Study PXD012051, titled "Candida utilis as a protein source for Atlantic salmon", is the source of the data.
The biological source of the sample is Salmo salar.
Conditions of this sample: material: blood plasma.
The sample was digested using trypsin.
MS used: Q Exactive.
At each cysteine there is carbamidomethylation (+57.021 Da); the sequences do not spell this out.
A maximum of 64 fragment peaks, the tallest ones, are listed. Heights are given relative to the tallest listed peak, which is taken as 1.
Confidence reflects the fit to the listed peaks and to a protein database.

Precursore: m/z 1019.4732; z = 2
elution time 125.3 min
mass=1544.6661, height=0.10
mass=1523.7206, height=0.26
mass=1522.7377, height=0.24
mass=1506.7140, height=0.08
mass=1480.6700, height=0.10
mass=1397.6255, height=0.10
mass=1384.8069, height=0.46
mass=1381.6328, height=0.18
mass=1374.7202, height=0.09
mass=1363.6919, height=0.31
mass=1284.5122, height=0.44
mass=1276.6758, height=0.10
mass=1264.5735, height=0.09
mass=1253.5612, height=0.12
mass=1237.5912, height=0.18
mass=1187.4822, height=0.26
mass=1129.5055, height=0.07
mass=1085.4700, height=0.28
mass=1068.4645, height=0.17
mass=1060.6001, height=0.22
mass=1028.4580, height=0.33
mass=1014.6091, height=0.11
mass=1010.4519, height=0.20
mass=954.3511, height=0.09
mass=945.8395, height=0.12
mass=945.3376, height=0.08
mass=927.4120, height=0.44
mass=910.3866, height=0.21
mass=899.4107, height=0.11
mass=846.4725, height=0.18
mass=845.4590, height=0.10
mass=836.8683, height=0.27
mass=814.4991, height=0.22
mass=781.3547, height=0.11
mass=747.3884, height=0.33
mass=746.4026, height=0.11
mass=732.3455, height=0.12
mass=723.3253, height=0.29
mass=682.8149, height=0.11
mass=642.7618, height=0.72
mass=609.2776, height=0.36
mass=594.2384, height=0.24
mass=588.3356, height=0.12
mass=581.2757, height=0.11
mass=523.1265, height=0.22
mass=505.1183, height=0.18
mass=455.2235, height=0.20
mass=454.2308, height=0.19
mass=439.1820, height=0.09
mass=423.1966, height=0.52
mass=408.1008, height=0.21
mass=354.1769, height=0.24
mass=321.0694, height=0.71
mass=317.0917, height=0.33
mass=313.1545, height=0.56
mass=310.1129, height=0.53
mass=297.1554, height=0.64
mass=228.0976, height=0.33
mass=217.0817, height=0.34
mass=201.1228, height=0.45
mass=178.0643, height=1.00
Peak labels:
313.15,y2
310.11,b3
423.20,b4
609.28,b5
723.33,b6
927.41,b8
1028.46,b9
1085.47,b10
1253.56,b12
1381.63,b13
1480.67,b14
910.39,b8-17
1068.46,b10-17
682.81,b13-17^2
732.35,b14-17^2
899.41,a8
1010.45,parent-18^2
297.16,int PAQ
354.18,int GPAQ
Peptide: GDHLWNGFTGPAQVSSAFF
Match confidence: almost certain, 99%
Modifications: none
Formula: C95H128N24O27
Precursor error: -3.1 ppm
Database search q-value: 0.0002